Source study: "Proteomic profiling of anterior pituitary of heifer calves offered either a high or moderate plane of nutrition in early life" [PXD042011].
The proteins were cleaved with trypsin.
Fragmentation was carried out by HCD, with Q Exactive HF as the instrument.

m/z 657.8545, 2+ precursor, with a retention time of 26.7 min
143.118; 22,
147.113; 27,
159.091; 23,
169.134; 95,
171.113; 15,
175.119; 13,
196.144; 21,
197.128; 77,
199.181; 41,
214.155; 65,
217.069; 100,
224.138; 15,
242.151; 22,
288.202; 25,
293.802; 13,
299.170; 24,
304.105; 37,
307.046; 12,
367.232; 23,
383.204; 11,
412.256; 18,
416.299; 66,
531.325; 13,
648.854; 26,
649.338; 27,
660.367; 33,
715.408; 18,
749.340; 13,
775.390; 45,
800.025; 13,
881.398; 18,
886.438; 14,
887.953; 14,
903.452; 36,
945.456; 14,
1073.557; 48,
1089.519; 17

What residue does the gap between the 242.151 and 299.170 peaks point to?
A difference of 57.019 is observed; it matches glycine (G), residue mass 57.021.

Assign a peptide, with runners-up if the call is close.
  QLGLQDEDLRK (confidence 0.99)

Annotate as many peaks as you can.
int. LG-CO (143.118), y1 (147.113), int. LG (171.113), a2 (214.155), b2-H2O (224.138), b2 (242.151), b3 (299.170), b4 (412.256), y3 (416.299), y4 (531.325), precursor-H2O++ (648.854), precursor-NH3++ (649.338), y5 (660.367), y6 (775.390), b8-H2O (881.398), y7 (903.452), y9 (1073.557)